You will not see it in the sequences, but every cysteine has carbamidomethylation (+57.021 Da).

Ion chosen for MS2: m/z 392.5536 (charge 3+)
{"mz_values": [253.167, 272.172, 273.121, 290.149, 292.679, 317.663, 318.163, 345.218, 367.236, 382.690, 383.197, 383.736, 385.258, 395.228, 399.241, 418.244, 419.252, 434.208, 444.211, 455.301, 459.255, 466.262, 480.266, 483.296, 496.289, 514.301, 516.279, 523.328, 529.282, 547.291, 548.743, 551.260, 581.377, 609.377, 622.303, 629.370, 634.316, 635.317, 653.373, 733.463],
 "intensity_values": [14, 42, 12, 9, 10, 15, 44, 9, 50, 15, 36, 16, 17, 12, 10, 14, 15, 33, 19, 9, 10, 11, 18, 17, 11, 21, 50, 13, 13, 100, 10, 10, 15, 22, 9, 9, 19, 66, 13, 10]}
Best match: KM[+15.9949]SALLGNTKP 0.99
Modifications: oxidation on M2
Calculated mass: 1174.6380 Da
Share of listed intensity explained: 30%
Bond coverage: 5 of 10
Protein match: Uncharacterized protein (MXAN_2454, Q1D9J9)
Protein positions: 50-60
Species: Myxococcus xanthus
Cleavage: one end was not made by the enzyme
Order not fixed by the main ion series: K1-A4, T9-P11
Peaks accounted for: 345.218 y3+, 459.255 y4+, 516.279 y5+, 629.370 y6+, 434.208 b4+, 547.291 b5+, 483.296 b5-CH4SO+, 529.282 b5-H2O+, 273.121 internal GNT

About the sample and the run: Sample origin: Myxococcus xanthus DK 1622. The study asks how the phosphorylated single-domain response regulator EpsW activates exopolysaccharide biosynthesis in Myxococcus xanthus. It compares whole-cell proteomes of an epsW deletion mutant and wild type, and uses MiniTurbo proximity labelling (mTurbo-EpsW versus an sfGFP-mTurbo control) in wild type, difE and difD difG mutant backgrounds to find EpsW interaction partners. For digestion, trypsin was used. The fragmentation method was HCD, and the measurements were made on Orbitrap Exploris 480.